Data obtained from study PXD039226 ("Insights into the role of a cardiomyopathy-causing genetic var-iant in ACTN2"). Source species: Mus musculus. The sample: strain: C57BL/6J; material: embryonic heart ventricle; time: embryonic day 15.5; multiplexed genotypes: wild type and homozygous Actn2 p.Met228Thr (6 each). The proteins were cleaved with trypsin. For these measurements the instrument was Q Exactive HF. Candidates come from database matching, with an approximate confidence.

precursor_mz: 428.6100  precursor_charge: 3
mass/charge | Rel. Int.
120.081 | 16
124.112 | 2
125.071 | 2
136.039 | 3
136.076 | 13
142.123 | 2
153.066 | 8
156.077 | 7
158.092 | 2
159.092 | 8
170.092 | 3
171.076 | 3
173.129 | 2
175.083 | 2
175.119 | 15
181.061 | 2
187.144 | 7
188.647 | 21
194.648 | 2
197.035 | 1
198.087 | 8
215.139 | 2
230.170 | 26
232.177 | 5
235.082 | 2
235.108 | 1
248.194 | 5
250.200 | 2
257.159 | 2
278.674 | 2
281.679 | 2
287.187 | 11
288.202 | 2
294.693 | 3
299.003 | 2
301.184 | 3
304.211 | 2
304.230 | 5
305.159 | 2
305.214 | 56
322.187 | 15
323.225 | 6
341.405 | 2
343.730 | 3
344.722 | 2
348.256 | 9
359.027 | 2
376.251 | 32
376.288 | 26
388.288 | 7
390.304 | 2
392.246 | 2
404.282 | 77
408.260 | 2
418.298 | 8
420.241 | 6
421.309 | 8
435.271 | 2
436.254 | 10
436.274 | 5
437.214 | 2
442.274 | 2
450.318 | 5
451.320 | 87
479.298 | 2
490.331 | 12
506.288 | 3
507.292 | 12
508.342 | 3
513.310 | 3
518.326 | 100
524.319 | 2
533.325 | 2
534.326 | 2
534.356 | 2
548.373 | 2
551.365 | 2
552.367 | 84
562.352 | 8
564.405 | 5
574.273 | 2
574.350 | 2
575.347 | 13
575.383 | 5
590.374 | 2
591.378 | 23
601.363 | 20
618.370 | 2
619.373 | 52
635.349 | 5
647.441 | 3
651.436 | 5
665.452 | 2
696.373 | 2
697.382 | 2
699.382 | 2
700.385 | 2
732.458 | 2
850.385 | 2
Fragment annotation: 451.320 y1 +K(+304.21), 564.405 y2 +L, 665.452 y3 +T, 392.246 b1 +(+304.21)-S, 562.352 b3 +VA, 619.373 b4 +G, 647.441 y3-18, 601.363 b4-18, 534.356 a3, 591.378 a4, 305.214 tag ion
Peptide candidates:
1. (+304.21)-SVAGTLK(+304.21) | 95%
Modifications: a TMTpro tag on the N-terminus and a TMTpro tag on K7
Theoretical neutral mass: 1282.8106 Da
Precursor mass error: -1.9 ppm
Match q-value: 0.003
Protein match: Sad1 and UNC84 domain containing 1 (Sun1, D3YUW9)
Position in protein: 24-30
Precursor neutral mass: 1282.808 Da
Order taken from the database: V2-A3